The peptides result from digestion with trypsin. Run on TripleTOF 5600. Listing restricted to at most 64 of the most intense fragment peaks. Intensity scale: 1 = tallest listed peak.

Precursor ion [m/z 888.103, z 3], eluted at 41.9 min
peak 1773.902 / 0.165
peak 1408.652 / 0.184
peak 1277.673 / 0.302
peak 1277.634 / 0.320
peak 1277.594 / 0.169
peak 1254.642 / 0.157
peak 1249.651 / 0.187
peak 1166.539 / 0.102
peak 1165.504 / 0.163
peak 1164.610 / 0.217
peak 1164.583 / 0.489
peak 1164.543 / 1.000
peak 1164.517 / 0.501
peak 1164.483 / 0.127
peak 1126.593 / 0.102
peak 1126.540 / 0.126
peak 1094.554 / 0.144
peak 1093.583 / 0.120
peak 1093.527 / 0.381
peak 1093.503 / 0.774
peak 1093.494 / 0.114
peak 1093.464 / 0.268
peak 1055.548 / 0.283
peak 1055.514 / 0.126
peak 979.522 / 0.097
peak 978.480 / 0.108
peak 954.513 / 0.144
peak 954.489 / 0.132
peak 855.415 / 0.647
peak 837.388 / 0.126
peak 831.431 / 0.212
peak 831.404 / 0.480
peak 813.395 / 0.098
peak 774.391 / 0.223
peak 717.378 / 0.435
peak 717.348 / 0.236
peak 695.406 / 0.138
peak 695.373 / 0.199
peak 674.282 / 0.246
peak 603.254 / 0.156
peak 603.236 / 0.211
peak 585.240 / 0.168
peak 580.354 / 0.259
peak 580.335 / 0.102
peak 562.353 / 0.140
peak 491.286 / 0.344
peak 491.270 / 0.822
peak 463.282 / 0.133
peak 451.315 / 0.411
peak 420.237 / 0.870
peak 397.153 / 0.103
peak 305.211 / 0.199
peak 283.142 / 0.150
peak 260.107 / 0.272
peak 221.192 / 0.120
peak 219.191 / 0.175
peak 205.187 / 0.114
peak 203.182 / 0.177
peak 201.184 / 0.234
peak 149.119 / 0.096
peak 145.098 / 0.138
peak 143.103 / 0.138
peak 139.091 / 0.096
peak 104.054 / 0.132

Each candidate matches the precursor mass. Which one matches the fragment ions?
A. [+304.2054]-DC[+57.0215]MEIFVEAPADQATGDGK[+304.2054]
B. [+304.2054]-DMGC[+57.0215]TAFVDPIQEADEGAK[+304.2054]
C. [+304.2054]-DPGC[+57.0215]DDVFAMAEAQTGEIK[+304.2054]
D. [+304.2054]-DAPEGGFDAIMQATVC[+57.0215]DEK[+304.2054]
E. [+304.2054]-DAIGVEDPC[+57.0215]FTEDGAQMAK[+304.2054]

Answer: D
Matching b and y ions: 2 for A, 2 for B, 2 for C, 17 for D and 5 for E.

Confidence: secure, 99%
Peak labels:
imm(M) 104.05
internal MQ 260.11
intact tag 305.21
b1 420.24
y1 451.32
a2 463.28
b2 491.27
y2-18 562.35
y2 580.35
internal PEGGFD 603.24
b4 717.38
b5 774.39
b6-18 813.40
b6 831.40
y4 855.42
y5 954.49
b7 978.48
y6 1055.55
b8 1093.50
y7 1126.59
b9 1164.54
y8 1254.64
b10 1277.63
b11 1408.65